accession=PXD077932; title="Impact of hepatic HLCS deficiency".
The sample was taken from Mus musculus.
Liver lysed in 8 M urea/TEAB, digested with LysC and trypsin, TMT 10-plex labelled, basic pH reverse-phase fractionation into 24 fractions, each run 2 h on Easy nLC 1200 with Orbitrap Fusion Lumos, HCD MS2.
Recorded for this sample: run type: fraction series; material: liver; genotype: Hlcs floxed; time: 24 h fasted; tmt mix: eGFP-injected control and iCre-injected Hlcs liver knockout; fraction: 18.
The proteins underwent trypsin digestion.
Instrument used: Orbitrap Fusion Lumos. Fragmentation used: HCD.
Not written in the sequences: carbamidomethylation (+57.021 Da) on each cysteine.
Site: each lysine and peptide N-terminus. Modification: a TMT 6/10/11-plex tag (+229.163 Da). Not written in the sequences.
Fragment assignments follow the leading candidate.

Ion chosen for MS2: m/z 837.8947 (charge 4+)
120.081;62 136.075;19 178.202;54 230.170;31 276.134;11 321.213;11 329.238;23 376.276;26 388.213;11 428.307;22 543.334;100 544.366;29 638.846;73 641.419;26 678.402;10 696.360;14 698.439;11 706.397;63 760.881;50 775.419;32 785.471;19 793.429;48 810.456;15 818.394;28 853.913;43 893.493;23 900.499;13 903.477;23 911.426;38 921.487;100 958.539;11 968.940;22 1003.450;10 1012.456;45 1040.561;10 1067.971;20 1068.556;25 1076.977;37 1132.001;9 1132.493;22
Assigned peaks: 120.081 [immonium F], 136.075 [immonium Y], 230.170 [tag ion], 276.134 [QF internal], 321.213 [y4 2+], 329.238 [b1], 376.276 [y1], 428.307 [b2], 543.334 [b3], 544.366 [y3], 638.846 [y10 2+], 641.419 [y4], 678.402 [a4], 696.360 [y11 2+], 698.439 [y5], 706.397 [b4], 760.881 [y12 2+], 775.419 [b5-H2O], 785.471 [y6], 793.429 [b5], 818.394 [y13 2+], 853.913 [y14 2+], 893.493 [a6], 900.499 [y7], 903.477 [b6-H2O], 911.426 [y15 2+], 921.487 [b6], 968.940 [y16 2+], 1003.450 [y17-H2O 2+], 1012.456 [y17 2+], 1040.561 [a7], 1067.971 [y18-H2O 2+], 1068.556 [b7], 1076.977 [y18 2+], 1132.001 [y19-H2O 2+], 1132.493 [y19-NH3 2+]
What it could be: {"VVDYSQFQESDDADEDYGRDSGPPAK": "high, 99%"}
PTMs: only the fixed ones
Formula: C138[13C]8H216N34[15N]2O54
Intensity explained: 93%
From protein: Nuclear ubiquitous casein and cyclin-dependent kinase substrate 1 (Nucks1, Q80XU3)
Protein positions: 10-35
Species: Mus musculus
Measured neutral mass: 3347.550 Da